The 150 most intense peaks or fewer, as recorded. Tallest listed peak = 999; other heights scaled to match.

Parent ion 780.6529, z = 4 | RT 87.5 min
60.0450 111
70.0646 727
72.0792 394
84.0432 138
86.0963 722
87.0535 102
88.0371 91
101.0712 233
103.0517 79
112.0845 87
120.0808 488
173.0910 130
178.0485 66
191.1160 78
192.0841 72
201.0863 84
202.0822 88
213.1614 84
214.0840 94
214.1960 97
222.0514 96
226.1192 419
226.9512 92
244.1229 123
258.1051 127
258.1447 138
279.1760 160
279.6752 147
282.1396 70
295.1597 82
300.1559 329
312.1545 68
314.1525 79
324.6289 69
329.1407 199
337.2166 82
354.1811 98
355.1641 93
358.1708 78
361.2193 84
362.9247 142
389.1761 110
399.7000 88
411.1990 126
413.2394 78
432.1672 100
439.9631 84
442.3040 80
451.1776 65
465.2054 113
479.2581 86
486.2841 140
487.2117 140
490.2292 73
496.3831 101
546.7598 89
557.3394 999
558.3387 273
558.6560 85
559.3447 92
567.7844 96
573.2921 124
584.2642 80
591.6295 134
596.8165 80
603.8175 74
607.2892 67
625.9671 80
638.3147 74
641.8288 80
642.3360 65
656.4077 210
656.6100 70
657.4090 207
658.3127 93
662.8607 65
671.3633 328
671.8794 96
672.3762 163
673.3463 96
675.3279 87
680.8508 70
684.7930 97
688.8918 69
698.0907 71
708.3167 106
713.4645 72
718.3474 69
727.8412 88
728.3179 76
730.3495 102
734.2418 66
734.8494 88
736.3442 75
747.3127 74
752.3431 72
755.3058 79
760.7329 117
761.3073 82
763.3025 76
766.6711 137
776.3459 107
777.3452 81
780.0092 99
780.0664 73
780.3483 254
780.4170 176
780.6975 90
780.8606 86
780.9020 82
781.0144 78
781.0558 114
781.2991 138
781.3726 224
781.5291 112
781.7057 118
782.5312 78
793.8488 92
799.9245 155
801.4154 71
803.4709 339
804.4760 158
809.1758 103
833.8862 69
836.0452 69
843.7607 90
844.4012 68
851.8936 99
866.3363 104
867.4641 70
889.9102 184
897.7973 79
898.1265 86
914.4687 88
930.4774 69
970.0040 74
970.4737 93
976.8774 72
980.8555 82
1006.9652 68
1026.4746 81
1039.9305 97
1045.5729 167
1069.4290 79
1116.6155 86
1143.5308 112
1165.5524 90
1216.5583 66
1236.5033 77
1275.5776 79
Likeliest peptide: EAVLTQSDFTSIGTAQEPQAGGGAFVPVSVR
Chance of being right: 90%
Elemental formula: C136H215N37O47; Precursor mass error: +8.1 ppm; Cleavages seen: 13 of 30; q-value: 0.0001; Protein: Protein-export membrane protein SecD (secD, I3R6A1); Protein positions: 215-245; Neutral mass: 3118.582 Da; Residues the ladder does not order: E1-A2, T5-D8, F9-I12, G13-A15, Q16-E17, P18-Q19, G21-A24, P27-V28, S29-R31
Explained peaks:
- 60.0450: S immonium
- 70.0646: P immonium
- 72.0792: V immonium
- 84.0432: E-H2O immonium
- 86.0963: L/I immonium
- 101.0712: Q immonium
- 120.0808: F immonium
- 173.0910: a2+
- 201.0863: b2+
- 258.1447: int(SIG)
- 279.1760: y5++
- 300.1559: b3+
- 358.1708: int(GTAQ)
- 361.2193: y3+
- 411.1990: int(PQAGG)
- 413.2394: b4+
- 557.3394: y5+
- 558.3387: y5+ 13C
- 559.3447: y5+ 13C2
- 656.4077: y6+
- 662.8607: y14-NH3++
- 671.3633: y14++
- 799.9245: y16++
- 803.4709: y7+
- 804.4760: y7+ 13C
- 844.4012: b8+
- 914.4687: y19++
- 1045.5729: y11+
- 1116.6155: y12+

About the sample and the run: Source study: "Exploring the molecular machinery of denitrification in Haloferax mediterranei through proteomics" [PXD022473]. The sample was sourced from Haloferax mediterranei ATCC 33500. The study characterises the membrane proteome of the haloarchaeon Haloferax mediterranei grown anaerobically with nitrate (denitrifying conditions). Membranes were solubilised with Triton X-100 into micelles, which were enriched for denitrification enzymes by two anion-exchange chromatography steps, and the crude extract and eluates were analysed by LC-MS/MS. Experimental condition: strain: R-4 (ATCC 33500); material: membrane fraction (detergent micelles); genotype: wild type; treatment: anaerobic with 50 mM nitrate (denitrifying); time: 6 days anaerobic incubation; medium: 20% salt water with 0.5% yeast extract; extract: Triton X-100 solubilised membrane proteins; method: reversed-phase peptide LC, positive ESI QTOF, Auto MS/MS. Digested with trypsin. Note that fragmentation was by CID.